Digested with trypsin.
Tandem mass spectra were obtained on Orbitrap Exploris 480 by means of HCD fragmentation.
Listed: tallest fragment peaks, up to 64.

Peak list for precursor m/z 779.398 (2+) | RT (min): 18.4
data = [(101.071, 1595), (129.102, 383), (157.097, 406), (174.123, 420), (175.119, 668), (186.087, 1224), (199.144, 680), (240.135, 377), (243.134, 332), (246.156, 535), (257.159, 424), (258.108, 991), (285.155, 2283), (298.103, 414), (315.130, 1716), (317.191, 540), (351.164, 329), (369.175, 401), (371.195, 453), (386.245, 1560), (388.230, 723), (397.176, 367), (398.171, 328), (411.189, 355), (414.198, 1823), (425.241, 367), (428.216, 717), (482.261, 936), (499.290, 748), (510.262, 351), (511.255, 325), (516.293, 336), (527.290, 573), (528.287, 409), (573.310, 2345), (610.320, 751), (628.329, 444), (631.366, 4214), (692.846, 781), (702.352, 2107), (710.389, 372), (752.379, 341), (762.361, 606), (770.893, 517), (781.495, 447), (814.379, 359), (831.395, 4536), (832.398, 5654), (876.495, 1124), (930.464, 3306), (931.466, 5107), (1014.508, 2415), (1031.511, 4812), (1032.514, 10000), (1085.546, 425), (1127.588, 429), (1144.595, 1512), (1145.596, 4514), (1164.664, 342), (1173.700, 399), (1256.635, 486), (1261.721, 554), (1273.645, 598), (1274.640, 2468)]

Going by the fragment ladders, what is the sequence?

Taking the precursor at m/z 779.398 with its charge of 2+, we get a neutral mass of 1556.781 Da.

y series, reading in from the C-terminus, initial value water plus a proton (19.018):
y1 175.119: +156.101 = R
y2 246.156: +71.037 = A
y3 317.191: +71.035 = A
y4 388.230: +71.039 = A
y5 516.293: +128.063 = Q
y6 573.310: +57.017 = G
y7 702.352: +129.042 = E
y8 831.395: +129.043 = E
y9 930.464: +99.069 = V
y10 1031.511: +101.047 = T
y11 1144.595: +113.084 = L/I
y12 1273.645: +129.050 = E
Going from the last y ion to the whole peptide (MH+): 284.14 = a gap consistent with F + H, or Q + R

b ladder from the N-terminus, baseline proton = 1.007:
b ion 157.097: +156.090 = a gap consistent with R, or G + V
b ion 285.155: +128.058 = Q
b ion 414.198: +129.043 = E
b ion 628.329: +214.131 = a gap consistent with L/I + T

From these steps alone: [gap 156.090]QELTVEEGQAAAR. Leu and Ile weigh the same, so both are written L.

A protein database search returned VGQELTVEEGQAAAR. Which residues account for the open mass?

156.090 = VG (calculated 156.090)
The peptide's calculated mass is 1556.779 Da.

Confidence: very strong, 99%
What each peak is: 175.119 [y1 +R]; 246.156 [y2 +A]; 317.191 [y3 +A]; 388.230 [y4 +A]; 516.293 [y5 +Q]; 573.310 [y6 +G]; 702.352 [y7 +E]; 831.395 [y8 +E]; 930.464 [y9 +V]; 1031.511 [y10 +T]; 1144.595 [y11 +L]; 1273.645 [y12 +E]; 157.097 [b2 +VG]; 285.155 [b3 +Q]; 414.198 [b4 +E]; 628.329 [b6 +LT]; 397.176 [b4-NH3]; 610.320 [b6-H2O]; 129.102 [a2]; 257.159 [a3]; 315.130 [int GQE]; 371.195 [int QEL]; 428.216 [int GQEL]; 101.071 [Imm-Q]